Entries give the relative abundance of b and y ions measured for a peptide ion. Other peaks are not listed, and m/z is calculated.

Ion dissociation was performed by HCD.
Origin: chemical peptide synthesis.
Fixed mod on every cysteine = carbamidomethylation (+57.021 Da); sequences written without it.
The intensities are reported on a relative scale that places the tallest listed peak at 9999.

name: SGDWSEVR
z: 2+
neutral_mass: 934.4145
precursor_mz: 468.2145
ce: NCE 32
m_z: [848.390, 791.368, 676.341, 490.262, 446.167, 403.230, 338.674, 274.187, 260.088, 175.119, 145.061]
abundance: [1400, 2900, 6498, 9999, 200, 1600, 200, 3601, 2400, 1300, 3000]
assignment: ["y7+", "y6+", "y5+", "y4+", "b4+", "y3+", "y5++", "y2+", "b3+", "y1+", "b2+"]

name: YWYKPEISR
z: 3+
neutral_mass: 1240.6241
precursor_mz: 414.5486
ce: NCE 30
m_z: [892.489, 729.425, 601.330, 539.788, 504.278, 446.748, 375.235, 365.216, 350.150, 301.169, 262.151, 175.119]
abundance: [600, 1100, 9999, 700, 500, 400, 800, 1000, 500, 1200, 300, 400]
assignment: ["y7+", "y6+", "y5+", "y8++", "y4+", "y7++", "y3+", "y6++", "b2+", "y5++", "y2+", "y1+"]

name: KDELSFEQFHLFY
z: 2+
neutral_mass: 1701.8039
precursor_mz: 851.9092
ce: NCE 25
m_z: [1261.585, 1217.563, 1130.531, 1124.526, 983.462, 854.420, 849.399, 761.372, 726.361, 687.838, 631.296, 579.293, 486.256, 329.150, 244.129]
abundance: [384, 769, 384, 769, 384, 384, 769, 9613, 769, 9999, 6537, 1153, 769, 1153, 769]
assignment: ["b10+", "y9+", "y8+", "b9+", "y7+", "y6+", "b7+", "b12++", "y5+", "b11++", "b10++", "y4+", "b4+", "y2+", "b2+"]